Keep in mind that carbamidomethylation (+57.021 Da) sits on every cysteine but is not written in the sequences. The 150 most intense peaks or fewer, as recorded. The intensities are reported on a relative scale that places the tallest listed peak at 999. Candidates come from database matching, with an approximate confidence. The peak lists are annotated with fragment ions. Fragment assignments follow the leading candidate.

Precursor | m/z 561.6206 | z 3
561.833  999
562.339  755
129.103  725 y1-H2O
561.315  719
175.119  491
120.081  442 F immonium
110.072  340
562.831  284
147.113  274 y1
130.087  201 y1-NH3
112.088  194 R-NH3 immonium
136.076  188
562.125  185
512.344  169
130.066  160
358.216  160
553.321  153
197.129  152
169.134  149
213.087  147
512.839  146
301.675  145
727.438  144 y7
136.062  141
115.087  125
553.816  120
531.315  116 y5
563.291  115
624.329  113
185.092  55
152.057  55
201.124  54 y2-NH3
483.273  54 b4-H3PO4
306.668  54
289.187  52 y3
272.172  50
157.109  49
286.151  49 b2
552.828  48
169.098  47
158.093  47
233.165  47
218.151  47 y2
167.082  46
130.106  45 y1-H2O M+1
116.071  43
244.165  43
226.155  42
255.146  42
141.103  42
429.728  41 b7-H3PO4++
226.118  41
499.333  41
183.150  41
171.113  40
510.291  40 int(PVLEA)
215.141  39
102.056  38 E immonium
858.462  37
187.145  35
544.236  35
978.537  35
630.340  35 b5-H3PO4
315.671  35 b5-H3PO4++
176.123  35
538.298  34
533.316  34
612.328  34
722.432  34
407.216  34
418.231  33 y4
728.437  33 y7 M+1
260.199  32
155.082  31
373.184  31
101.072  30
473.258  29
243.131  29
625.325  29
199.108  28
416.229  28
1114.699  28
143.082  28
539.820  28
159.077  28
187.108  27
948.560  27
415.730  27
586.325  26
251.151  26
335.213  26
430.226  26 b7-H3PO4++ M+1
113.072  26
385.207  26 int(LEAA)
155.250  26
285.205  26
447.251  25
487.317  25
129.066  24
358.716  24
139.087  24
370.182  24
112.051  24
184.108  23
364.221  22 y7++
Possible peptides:
#1 RES[Phospho]KFIDPVLEAAK (99%)
Mods: phosphorylation on S3
Elemental formula: C72H120N19O25P
Monoisotopic mass: 1681.8440 Da
Mass error: -2.4 ppm
Intensity explained: 25%
Bonds covered: 7 of 13

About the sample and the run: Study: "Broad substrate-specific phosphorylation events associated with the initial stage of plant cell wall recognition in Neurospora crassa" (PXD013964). Biological source: Neurospora crassa. Conditions of this sample: strain: FGSC 2489; genotype: wild type; medium: Vogel's salts, pre-grown on 2% sucrose; treatment: D-galacturonic acid + L-rhamnose; dose: 1 mM each; time: 2 minute; extract: IMAC phosphopeptide enrichment. Spectra from Q Exactive.